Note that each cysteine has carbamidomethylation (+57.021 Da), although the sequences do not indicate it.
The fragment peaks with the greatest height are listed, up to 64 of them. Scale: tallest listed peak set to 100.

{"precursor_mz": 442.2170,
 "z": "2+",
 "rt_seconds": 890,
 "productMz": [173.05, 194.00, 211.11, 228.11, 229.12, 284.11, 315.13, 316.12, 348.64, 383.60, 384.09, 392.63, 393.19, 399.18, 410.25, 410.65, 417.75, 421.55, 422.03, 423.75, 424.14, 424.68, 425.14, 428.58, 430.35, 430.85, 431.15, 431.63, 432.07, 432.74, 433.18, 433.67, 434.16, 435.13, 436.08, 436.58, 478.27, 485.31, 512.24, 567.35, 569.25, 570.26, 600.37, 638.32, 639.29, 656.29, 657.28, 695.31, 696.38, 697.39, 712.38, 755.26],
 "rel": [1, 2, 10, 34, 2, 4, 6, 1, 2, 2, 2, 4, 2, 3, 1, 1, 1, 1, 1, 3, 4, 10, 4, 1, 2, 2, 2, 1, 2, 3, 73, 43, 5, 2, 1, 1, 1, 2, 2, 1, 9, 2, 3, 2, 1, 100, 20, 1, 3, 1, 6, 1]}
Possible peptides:
- VQSGLDAGH (99%)
Modifications: none; Elemental formula: C36H58N12O14; Calculated monoisotopic mass: 882.4195 Da; Intensity explained: 68%; Source protein: Alpha-crystallin A chain (Cryaa, P24622); Position in protein: 169-177; Species: Mus musculus; Neutral mass: 882.419 Da; Peptide ends: one end was not made by the enzyme
Fragment annotation: 656.29 -> y7; 433.18 -> parent-H2O^2; 228.11 -> b2; 657.28 -> y7 isotope; 211.11 -> b2-NH3; 569.25 -> y6; 315.13 -> b3; 392.63 -> y8^2; 284.11 -> y3; 399.18 -> y4; 600.37 -> b6; 485.31 -> b5; 570.26 -> y6 isotope

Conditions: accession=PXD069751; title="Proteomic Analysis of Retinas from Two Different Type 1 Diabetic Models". The material is from Mus musculus. Sample conditions: material: retina. Peptides were produced with trypsin as the protease. Instrument and fragmentation method: Orbitrap Eclipse, CID. MS2 resolution: low (0.5 m/z tolerance).